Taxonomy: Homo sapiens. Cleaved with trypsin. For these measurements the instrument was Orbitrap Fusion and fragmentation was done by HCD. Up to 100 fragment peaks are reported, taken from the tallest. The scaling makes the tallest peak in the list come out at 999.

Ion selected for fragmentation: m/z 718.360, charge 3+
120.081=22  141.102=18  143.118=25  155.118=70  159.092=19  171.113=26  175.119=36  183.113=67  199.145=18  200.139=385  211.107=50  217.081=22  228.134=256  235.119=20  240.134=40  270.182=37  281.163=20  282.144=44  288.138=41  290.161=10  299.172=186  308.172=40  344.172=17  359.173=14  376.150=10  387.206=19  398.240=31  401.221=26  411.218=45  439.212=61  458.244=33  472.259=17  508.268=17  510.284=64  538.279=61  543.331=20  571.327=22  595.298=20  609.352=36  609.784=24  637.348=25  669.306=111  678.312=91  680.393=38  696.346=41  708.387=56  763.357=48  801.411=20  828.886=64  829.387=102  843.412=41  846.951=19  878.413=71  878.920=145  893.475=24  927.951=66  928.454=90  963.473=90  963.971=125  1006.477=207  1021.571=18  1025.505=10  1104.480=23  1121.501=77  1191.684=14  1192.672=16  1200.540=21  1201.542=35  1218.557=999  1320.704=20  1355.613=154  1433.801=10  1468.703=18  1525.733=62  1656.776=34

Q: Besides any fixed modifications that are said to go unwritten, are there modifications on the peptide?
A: No.

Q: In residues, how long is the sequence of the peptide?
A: It has 18 residues.

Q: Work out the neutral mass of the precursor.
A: 2152.058 Da, found by subtracting 1.00728 from the m/z and multiplying the difference by 3.

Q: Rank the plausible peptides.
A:
1) NLAVVMGLHPDYFTSFWR (confidence 99%)

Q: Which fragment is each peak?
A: 120.081: immonium F, 143.118: int(AV-CO), 159.092: immonium W, 171.113: int(AV), 175.119: y(1), 199.145: int(VV), 200.139: a(2), 211.107: b(2)-NH3, 228.134: b(2), 235.119: int(HP), 270.182: int(AVV), 281.163: b(3)-H2O, 282.144: b(3)-NH3, 288.138: int(VMG), 299.172: b(3), 308.172: int(GLH), 344.172: y(2)-NH3, 376.150: int(PDY), 387.206: int(VVMG), 398.240: b(4), 401.221: int(AVVM), 439.212: int(MGLH), 508.268: y(3), 595.298: y(4), 609.784: y(9)²⁺, 669.306: y(10)-H2O²⁺, 678.312: y(10)²⁺, 696.346: y(5), 763.357: y(12)²⁺, 828.886: y(13)²⁺, 829.387: y(13)²⁺ M+1, 843.412: y(6), 878.413: y(14)²⁺, 878.920: y(14)²⁺ M+1, 927.951: y(15)²⁺, 928.454: y(15)²⁺ M+1, 963.473: y(16)²⁺, 963.971: y(16)²⁺ M+1, 1006.477: y(7), 1104.480: y(8)-NH3, 1121.501: y(8), 1200.540: y(9)-H2O, 1201.542: y(9)-NH3, 1218.557: y(9), 1355.613: y(10), 1468.703: y(11), 1525.733: y(12), 1656.776: y(13)